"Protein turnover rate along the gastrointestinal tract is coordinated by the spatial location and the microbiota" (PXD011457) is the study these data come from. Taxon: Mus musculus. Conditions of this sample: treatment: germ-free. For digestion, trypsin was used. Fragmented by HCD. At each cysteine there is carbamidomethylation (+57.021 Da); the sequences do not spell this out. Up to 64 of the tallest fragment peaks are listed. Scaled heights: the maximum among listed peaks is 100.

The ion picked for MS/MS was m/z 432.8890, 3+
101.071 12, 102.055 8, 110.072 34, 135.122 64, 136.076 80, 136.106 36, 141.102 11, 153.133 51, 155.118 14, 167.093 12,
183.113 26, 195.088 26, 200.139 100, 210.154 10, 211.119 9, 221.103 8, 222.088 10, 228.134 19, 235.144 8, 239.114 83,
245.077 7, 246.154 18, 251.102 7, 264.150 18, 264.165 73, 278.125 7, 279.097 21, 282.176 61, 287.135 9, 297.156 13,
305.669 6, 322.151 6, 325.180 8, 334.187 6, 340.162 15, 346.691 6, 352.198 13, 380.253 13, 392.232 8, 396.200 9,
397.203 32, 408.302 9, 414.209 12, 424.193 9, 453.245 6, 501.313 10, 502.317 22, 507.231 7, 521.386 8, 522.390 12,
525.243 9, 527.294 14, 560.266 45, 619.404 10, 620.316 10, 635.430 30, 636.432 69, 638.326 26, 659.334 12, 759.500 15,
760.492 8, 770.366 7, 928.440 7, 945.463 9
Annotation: 153.133 y1 +K(+6); 282.176 y2 +E; 397.203 y3 +D; 560.266 y4 +Y; 659.334 y5 +V; 945.463 y8 +TGQ; 352.198 b3 +ITH; 453.245 b4 +T; 638.326 b6 +GQ; 135.122 y1-18; 136.106 y1-17; 264.165 y2-18; 770.366 y6-17; 928.440 y8-17; 334.187 b3-18; 620.316 b6-18; 287.135 int(TGQ); 322.151 int(THT-18); 340.162 int(THT); 424.193 int(HTGQ); 101.071 immonium Q; 102.055 immonium E; 110.072 immonium H; 136.076 immonium Y
Proposed peptide: ITHTGQVYDEK(+6), very high
Chemical formula: C50[13C]6H87N15O20
Calculated mass: 1295.6453 Da
Precursor mass error: -0.1 ppm
Taxon: Mus musculus
Precursor neutral mass: 1295.645 Da
Order not shown by the fragments: I1-H3, G5-Q6